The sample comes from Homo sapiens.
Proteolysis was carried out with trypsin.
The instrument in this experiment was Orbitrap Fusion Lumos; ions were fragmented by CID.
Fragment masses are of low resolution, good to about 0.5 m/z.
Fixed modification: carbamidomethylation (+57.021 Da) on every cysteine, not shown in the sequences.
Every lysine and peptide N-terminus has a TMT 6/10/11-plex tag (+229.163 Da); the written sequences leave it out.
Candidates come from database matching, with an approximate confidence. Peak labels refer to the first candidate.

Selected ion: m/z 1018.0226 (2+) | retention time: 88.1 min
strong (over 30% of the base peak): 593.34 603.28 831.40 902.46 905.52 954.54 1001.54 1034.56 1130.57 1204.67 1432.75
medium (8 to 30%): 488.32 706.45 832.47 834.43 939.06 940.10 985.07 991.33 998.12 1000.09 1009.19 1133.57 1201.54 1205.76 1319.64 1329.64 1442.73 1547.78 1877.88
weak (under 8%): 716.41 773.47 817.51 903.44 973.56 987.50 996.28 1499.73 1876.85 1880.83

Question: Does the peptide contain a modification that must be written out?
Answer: The answer is no.

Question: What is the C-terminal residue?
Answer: Residue: lysine (K).

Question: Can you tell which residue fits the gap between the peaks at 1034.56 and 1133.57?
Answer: Taking the difference yields 99.01, in agreement with valine (V), residue mass 99.07.

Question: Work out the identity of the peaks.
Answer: 593.34: y3+ +GCK, 706.45: y4+ +I, 834.43: y5+ +Q, 905.52: y6+ +A, 1034.56: y7+ +E, 1133.57: y8+ +V, 1204.67: y9+ +A, 1319.64: y10+ +D, 1432.75: y11+ +L, 1547.78: y12+ +D, 488.32: b2+ +EE, 603.28: b3+ +D, 716.41: b4+ +L, 831.40: b5+ +D, 902.46: b6+ +A, 1001.54: b7+ +V, 1130.57: b8+ +E, 1201.54: b9+ +A, 1329.64: b10+ +Q, 1442.73: b11+ +I, 1499.73: b12+ +G, 817.51: y5-NH3+, 973.56: a7+, 1009.19: p-H2O++, 832.47: b5+ isotope, 903.44: b6+ isotope, 1205.76: y9+ isotope

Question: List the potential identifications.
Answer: EEDLDAVEAQIGCK
Certainty: high

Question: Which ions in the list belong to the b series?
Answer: b2, b3, b4, b5, b6, b7, b8, b9, b10, b11 and b12.

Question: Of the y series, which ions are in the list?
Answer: y3, y4, y5, y6, y7, y8, y9, y10, y11 and y12.

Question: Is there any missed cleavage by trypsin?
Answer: No.

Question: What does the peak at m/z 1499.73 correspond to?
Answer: m/z 1499.73 is identified as b12+, representing the first 12 residues (EEDLDAVEAQIG), charge 1+.